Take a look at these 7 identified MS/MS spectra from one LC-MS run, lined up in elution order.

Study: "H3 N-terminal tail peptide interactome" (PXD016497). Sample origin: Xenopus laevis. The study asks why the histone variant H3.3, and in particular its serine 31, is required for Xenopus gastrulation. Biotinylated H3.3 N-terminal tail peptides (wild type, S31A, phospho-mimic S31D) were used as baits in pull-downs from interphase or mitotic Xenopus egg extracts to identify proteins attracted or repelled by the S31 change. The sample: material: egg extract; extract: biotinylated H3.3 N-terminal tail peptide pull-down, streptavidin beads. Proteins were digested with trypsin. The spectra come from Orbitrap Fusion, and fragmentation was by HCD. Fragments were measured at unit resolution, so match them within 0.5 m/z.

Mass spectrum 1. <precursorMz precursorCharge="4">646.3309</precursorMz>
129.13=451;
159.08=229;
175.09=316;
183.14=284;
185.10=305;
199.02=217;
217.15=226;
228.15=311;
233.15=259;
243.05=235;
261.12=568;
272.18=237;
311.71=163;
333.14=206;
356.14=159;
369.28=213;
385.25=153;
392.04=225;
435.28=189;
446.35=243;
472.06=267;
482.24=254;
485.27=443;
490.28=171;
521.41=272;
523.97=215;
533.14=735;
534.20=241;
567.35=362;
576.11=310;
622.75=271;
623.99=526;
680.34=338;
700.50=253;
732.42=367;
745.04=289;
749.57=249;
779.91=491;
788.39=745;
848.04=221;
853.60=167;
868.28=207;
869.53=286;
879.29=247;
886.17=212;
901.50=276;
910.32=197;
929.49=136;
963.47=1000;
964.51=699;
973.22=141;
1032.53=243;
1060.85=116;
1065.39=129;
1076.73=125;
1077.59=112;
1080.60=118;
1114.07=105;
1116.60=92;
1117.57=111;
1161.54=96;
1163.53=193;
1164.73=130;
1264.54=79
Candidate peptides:
#1 LNQPGSHISSSSSHSLPSVFSIGTR - very strong, 99%
PTMs: none | Chemical formula: C110H176N34O38 | Precursor error: +2.3 ppm | Measured neutral mass: 2581.294 Da
Annotation:
y1 +R 175.09
y3 +GT 333.14
y4 +I 446.35
y5 +S 533.14
y6 +F 680.34
y9 +PSV 963.47
y10 +L 1076.73
y11 +S 1163.53
y15+++ 521.41
y17++ +SS 868.28
y21++ 1065.39
y22++ +P 1114.07
b2 +LN 228.15
b3 +Q 356.14
b4-H2O 435.28
b13-H2O 1264.54
b22-H2O++ 1116.60
a5 or y9++ 482.24
y5 M+1 534.20
y9 M+1 964.51

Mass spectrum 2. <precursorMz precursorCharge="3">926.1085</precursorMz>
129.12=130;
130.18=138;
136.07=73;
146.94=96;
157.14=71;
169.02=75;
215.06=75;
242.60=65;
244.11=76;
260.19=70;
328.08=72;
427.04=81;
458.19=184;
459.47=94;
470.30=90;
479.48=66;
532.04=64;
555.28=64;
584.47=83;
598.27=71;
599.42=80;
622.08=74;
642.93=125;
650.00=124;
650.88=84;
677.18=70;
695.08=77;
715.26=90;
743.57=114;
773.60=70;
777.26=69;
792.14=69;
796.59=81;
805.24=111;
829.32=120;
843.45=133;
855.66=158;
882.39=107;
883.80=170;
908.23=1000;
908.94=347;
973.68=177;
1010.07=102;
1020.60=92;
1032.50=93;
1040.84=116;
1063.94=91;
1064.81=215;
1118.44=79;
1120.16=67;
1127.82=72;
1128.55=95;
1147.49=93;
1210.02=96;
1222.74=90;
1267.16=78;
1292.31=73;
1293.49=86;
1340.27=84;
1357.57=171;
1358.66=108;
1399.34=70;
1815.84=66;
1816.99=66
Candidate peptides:
#1 VGSDYQAQIPECKPDNTSPSGNVELK - strong, 90%
PTMs: none | Chemical formula: C117H186N32O44S | Precursor error: +0.6 ppm | Measured neutral mass: 2775.304 Da
Annotation:
y1 +K 146.94
y2 +L 260.19
y8 843.45
y13 1357.57
y14++ +K 743.57
y17++ +PEC 908.23
y20++ +AQI 1063.94
y21++ +Q 1127.82
y22++ +Y 1210.02
y23++ +D 1267.16
b2 +VG 157.14
b3 +S 244.11
b6 +DYQ 650.00
y4-H2O 470.30
a2 or y1-H2O 129.12
imm(Y) 136.07
y13 M+1 1358.66

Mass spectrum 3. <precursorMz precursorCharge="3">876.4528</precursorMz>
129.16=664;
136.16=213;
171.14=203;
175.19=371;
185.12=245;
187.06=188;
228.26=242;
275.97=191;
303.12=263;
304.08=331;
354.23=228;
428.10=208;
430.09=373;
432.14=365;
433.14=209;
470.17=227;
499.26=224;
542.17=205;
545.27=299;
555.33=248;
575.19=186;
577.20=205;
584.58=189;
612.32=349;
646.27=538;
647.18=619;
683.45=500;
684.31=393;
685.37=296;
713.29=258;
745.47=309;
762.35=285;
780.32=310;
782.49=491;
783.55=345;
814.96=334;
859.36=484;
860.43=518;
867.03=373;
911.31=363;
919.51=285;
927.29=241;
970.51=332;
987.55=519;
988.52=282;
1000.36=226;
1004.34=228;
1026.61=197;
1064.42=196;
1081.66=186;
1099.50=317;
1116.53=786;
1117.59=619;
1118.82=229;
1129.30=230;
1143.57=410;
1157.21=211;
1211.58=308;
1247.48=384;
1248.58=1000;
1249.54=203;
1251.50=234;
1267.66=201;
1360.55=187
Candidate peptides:
#1 AAVKELAVQNQDLMEQNVTLQER - very strong, 99%
PTMs: none | Chemical formula: C110H187N33O39S | Precursor error: -0.7 ppm | Measured neutral mass: 2626.337 Da
Annotation:
y1 +R 175.19
y2 +E 304.08
y3 +Q 432.14
y4 +L 545.27
y5 +T 646.27
y6 +V 745.47
y8 +QN 987.55
y9 +E 1116.53
y10 +M 1247.48
y11 +L 1360.55
b5 499.26
b6 +L 612.32
b7 +A 683.45
b8 +V 782.49
b11++ +QNQ 577.20
b12 +D 1267.66
y7 or y14++ 859.36
y8 M+1 988.52
y9 M+1 1117.59

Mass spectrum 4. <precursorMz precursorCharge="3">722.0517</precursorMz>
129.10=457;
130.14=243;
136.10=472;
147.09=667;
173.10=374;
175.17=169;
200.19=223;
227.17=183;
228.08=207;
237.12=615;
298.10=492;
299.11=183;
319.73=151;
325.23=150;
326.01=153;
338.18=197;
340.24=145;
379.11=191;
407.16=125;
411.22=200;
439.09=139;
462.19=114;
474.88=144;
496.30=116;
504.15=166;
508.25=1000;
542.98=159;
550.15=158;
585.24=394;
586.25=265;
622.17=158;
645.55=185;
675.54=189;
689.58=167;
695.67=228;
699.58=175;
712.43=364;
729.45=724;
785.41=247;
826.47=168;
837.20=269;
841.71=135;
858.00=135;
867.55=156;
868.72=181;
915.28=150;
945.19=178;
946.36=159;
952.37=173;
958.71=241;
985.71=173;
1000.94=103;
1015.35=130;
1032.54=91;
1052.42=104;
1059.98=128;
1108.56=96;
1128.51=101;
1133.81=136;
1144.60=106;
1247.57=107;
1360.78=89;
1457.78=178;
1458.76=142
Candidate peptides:
#1 TYNLSQPNNFSLSLPNKVK - very strong, 99%
PTMs: none | Chemical formula: C97H154N26O30 | Precursor error: +0.4 ppm | Measured neutral mass: 2163.133 Da
Annotation:
y1 +K 147.09
y5 585.24
y7 +SL 785.41
y9 +SL 985.71
y12 +NNF 1360.78
y13 +P 1457.78
y13++ 729.45
y15++ +SQ 837.20
b3 +TYN 379.11
y1-H2O 129.10
y2-H2O 228.08
a2 237.12
b9 or y18++ 1032.54
imm(Y) 136.10
y13 M+1 1458.76

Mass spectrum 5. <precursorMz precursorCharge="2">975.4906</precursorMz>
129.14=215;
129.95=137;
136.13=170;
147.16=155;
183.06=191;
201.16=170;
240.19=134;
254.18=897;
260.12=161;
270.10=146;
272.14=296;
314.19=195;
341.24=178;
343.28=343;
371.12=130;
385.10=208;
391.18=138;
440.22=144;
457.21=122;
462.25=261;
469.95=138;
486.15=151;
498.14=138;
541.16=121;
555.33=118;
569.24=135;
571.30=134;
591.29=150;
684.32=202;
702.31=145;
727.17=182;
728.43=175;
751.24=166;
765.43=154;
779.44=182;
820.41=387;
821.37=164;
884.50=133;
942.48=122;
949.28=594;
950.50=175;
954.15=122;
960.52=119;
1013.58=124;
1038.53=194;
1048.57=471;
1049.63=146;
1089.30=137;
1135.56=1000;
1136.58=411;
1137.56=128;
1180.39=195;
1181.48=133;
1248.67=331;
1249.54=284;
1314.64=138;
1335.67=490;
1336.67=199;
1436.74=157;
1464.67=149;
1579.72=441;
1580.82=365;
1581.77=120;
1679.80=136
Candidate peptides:
#1 LSAVDESLSVETQEAMLK - very strong, 99%
PTMs: none | Chemical formula: C82H140N20O32S | Precursor error: +0.2 ppm | Measured neutral mass: 1948.967 Da
Annotation:
y1 +K 147.16
y2 +L 260.12
y3 +M 391.18
y4 +A 462.25
y5 +E 591.29
y7 +TQ 820.41
y8 +E 949.28
y9 +V 1048.57
y10 +S 1135.56
y11 +L 1248.67
y12 +S 1335.67
y13 +E 1464.67
y14 +D 1579.72
b2 +LS 201.16
b3 +A 272.14
b4 +V 371.12
b5 +D 486.15
b7 +ES 702.31
y1-H2O 129.14
b2-H2O 183.06
b3-H2O 254.18
b7-H2O 684.32
b9-H2O 884.50
a4 343.28
y7 M+1 821.37
y9 M+1 1049.63
y10 M+1 1136.58
y11 M+1 1249.54
y12 M+1 1336.67
y14 M+1 1580.82

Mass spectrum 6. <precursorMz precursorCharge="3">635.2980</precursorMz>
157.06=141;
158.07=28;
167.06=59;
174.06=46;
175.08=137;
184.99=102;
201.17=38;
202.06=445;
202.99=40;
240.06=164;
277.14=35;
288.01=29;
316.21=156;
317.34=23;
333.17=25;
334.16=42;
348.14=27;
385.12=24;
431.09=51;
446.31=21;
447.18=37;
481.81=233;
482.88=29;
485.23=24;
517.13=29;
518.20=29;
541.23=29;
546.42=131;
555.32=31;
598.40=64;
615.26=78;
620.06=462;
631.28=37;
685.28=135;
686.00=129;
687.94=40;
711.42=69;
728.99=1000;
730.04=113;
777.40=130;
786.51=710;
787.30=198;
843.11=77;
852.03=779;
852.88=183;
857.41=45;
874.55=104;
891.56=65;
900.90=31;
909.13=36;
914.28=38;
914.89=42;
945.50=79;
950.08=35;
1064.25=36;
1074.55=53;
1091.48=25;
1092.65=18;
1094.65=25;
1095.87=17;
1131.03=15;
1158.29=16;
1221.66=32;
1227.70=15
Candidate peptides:
#1 SNMDSMFEAYIGNLRR - very strong, 99%
PTMs: none | Chemical formula: C80H126N24O26S2 | Precursor error: +0.3 ppm | Protein match: Keratin, type II cytoskeletal 8 (krt8.L, A0A974DRN8) | Measured neutral mass: 1902.872 Da
Annotation:
y1 +R 175.08
y5 615.26
y7 +YI 891.56
y7++ 446.31
y8++ +A 481.81
y9 +E 1091.48
y9++ 546.42
y10++ +F 620.06
y11++ +M 685.28
y12++ +S 728.99
y13++ +D 786.51
y14++ +M 852.03
y15++ +N 909.13
b2 +SN 202.06
b3 +M 333.17
y1-H2O 157.06
y5-NH3 598.40
y6-NH3 711.42
y7-NH3 874.55
y9-NH3 1074.55
y10-NH3 1221.66
y13-H2O++ 777.40
b2-NH3 184.99
b4-NH3 431.09
b5-H2O 517.13
a2 174.06
b3-NH3 or y8-NH3+++ 316.21
y9 M+1 1092.65

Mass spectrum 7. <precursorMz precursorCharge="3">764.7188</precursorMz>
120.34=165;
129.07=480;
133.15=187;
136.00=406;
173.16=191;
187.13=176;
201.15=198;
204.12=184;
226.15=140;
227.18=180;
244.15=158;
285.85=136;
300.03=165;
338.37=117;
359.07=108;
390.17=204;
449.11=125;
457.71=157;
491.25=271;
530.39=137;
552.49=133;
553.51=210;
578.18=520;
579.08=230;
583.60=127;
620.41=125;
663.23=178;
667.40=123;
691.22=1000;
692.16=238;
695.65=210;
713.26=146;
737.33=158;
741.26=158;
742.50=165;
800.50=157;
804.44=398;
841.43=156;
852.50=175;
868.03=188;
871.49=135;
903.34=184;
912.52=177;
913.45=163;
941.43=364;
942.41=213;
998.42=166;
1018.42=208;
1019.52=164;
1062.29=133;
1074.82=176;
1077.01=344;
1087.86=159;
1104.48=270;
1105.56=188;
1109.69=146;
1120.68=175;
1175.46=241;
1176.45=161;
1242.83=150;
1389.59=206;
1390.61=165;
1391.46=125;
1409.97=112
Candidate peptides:
#1 AEFEVHEVYAVDVLISTGEGK - very strong, 99%
PTMs: none | Chemical formula: C103H158N24O35 | Precursor error: +1.1 ppm | Measured neutral mass: 2291.135 Da
Annotation:
y2 +GK 204.12
y4 +GE 390.17
y5 +T 491.25
y6 +S 578.18
y7 +I 691.22
y8 +L 804.44
y9 +V 903.34
y10 +D 1018.42
y20+++ 741.26
b2 +AE 201.15
b6 713.26
b8 +EV 941.43
b9 +Y 1104.48
b10 +A 1175.46
b12 +VD 1389.59
y1-H2O 129.07
y2-NH3 187.13
y13-H2O++ 667.40
imm(Y) 136.00
y6 M+1 579.08
y7 M+1 692.16
b8 M+1 942.41
y10 M+1 1019.52
b9 M+1 1105.56
b10 M+1 1176.45
b12 M+1 1390.61